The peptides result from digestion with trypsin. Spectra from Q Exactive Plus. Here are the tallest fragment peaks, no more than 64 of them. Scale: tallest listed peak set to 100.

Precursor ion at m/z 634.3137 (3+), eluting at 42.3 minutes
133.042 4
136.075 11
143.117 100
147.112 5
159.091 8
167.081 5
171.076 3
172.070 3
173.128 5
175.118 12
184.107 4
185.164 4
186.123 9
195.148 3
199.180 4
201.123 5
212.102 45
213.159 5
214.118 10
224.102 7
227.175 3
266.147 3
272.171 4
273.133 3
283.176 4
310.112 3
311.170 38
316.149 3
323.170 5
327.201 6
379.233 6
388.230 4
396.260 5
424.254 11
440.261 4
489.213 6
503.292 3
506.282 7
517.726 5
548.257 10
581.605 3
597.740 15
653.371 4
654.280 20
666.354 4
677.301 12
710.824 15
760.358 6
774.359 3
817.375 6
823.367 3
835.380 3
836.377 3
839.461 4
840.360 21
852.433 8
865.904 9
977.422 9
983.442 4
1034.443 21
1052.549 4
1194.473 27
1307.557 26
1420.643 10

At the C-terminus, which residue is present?
R, that is, arginine.

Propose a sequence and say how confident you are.
[Carbamidomethyl]-IPNVILC[Carbamidomethyl]GHYEC[Carbamidomethyl]GGVR, fairly confident

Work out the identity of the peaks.
133.042 immonium C(cam), 136.075 immonium Y, 143.117 a(1), 175.118 y(1), 184.107 internal PN-CO, 185.164 internal VI-CO, 186.123 internal NV-CO, 199.180 internal IL-CO, 212.102 internal PN, 213.159 internal VI, 214.118 internal NV, 227.175 internal IL, 311.170 internal PNV, 327.201 internal NVI, 388.230 y(4), 424.254 internal PNVI, 489.213 y(8)^2, 517.726 y(9)^2, 548.257 y(5), 597.740 y(10)^2, 654.280 y(11)^2, 677.301 y(6), 710.824 y(12)^2, 760.358 y(13)^2, 817.375 y(14)^2, 840.360 y(7), 865.904 y(15)^2, 977.422 y(8), 1034.443 y(9), 1194.473 y(10), 1307.557 y(11), 1420.643 y(12)

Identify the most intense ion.
The peak at m/z 143.117 is a(1): the first residue (I), charge 1+, minus CO.